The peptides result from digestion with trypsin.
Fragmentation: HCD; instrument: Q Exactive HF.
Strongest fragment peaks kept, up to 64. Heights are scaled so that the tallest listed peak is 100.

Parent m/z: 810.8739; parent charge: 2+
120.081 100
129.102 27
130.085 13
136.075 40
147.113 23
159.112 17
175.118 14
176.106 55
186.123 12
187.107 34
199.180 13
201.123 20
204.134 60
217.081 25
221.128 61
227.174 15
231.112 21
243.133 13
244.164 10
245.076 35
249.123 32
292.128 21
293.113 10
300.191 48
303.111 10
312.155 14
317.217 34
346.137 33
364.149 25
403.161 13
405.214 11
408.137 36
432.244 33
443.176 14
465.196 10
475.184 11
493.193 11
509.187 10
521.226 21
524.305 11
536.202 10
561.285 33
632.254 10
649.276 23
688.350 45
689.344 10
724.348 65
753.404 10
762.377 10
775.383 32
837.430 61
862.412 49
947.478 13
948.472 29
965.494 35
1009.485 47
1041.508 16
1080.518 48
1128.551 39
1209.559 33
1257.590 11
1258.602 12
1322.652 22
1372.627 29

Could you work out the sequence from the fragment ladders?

The 2+ precursor at m/z 810.8739 corresponds to a neutral mass of 1619.733 Da.

Here is the y series, read from the C-terminus and starting from water plus a proton (19.018):
y1 147.113: +128.095 = K
y2 204.134: +57.021 = G
y3 317.217: +113.083 = L/I
y4 432.244: +115.027 = D
y5 561.285: +129.041 = E
y6 724.348: +163.063 = Y
y7 837.430: +113.082 = L/I
y8 965.494: +128.064 = Q
y9 1128.551: +163.057 = Y
y10 1257.590: +129.039 = E
y11 1372.627: +115.037 = D
Taking the last y ion from MH+ leaves 248.11 = a gap (could be F + T, in either order)

b ladder as read from the N-terminus, with a proton (1.007) as the base:
b2 249.123: +248.116 = a gap (could be F + T, in either order)
b3 364.149: +115.026 = D
b4 493.193: +129.044 = E

These steps get as far as [gap 248.116]DEYQLYEDLGK, leaving the gaps open. L is written for L/I.

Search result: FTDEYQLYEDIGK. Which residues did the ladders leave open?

The gap of 248.116 is FT, calculated 248.116.
Its calculated mass is 1619.736 Da, and the precursor gives 1619.733.

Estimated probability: 99%
Peak labels: 147.113 is y1, 204.134 is y2, 317.217 is y3, 432.244 is y4, 561.285 is y5, 724.348 is y6, 837.430 is y7, 965.494 is y8, 1128.551 is y9, 1257.590 is y10, 1372.627 is y11, 249.123 is b2, 364.149 is b3, 493.193 is b4, 129.102 is y1-H2O, 130.085 is y1-NH3, 186.123 is y2-H2O, 187.107 is y2-NH3, 300.191 is y3-NH3, 947.478 is y8-H2O, 948.472 is y8-NH3, 231.112 is b2-H2O, 346.137 is b3-H2O, 475.184 is b4-H2O, 221.128 is a2, 465.196 is a4, 217.081 is internal TD, 245.076 is internal DE, 292.128 is internal YQ, 293.113 is internal EY, 405.214 is internal YQL, 408.137 is internal DEY, 509.187 is internal TDEY, 521.226 is internal LYED, 120.081 is imm F, 136.075 is imm Y, 1258.602 is y10 iso1